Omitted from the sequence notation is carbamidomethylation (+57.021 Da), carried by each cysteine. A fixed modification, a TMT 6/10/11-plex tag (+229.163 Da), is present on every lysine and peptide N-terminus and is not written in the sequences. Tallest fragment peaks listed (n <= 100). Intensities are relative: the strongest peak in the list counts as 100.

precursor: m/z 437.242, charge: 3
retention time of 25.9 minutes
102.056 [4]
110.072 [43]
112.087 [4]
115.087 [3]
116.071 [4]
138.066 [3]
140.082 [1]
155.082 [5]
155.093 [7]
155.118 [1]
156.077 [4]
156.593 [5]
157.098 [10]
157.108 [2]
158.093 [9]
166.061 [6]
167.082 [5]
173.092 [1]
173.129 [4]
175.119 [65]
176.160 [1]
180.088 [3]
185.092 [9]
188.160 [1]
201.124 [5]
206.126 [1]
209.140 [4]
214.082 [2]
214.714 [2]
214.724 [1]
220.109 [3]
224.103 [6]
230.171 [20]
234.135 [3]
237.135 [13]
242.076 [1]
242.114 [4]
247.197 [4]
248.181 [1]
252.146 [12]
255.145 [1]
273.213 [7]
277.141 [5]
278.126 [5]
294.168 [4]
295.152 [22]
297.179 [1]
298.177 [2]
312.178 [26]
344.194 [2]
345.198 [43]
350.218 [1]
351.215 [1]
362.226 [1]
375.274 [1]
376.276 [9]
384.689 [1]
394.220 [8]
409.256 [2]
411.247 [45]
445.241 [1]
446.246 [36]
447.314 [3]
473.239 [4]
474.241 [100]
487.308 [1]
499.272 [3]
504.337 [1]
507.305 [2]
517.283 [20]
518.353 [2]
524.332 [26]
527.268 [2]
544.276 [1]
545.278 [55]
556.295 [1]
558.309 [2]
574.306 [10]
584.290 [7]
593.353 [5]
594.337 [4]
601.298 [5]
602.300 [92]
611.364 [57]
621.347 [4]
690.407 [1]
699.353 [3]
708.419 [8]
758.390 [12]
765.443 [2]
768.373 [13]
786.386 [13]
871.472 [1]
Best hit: DEAGPSIVHR
Certainty: 0.99
Elemental formula: C53[13C]4H93N16[15N]O18
Theoretical neutral mass: 1308.6989 Da
Matched intensity: 86%
Bond coverage: 9 of 9
Fragment ions:
immonium E: 102.056
immonium H: 110.072
immonium R-NH3: 112.087
internal GP: 155.082
y2++: 156.593
internal PS-CO: 157.098
y1-H2O: 157.108
y1-NH3: 158.093
internal PS-H2O: 167.082
internal SI-CO: 173.129
y1: 175.119
internal PS: 185.092
internal SI: 201.124
y3++: 206.126
internal VH-CO: 209.140
internal GPS-H2O: 224.103
whole tag: 230.171
internal VH: 237.135
internal GPS: 242.114
y2-H2O: 294.168
y2-NH3: 295.152
y5-H2O++: 297.179
internal PSI: 298.177
y2: 312.178
b1: 345.198
internal IVH: 350.218
y3-NH3: 394.220
y3: 411.247
a2: 446.246
b2: 474.241
y4-NH3: 507.305
a3: 517.283
y4: 524.332
b3-H2O: 527.268
b3: 545.278
a4: 574.306
b4-H2O: 584.290
y5-H2O: 593.353
y5-NH3: 594.337
b4: 602.300
y5: 611.364
y6-H2O: 690.407
b5: 699.353
y6: 708.419
a6: 758.390
y7: 765.443
b6-H2O: 768.373
b6: 786.386

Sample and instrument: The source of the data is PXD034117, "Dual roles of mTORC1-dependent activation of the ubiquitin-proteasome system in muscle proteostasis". The sample was sourced from Mus musculus. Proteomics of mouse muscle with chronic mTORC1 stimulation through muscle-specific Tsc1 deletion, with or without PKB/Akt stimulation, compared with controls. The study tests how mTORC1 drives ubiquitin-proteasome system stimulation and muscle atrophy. Experimental condition: material: skeletal muscle. Protease for the digest: trypsin. The mass spectrometer used for acquisition was Q Exactive HF.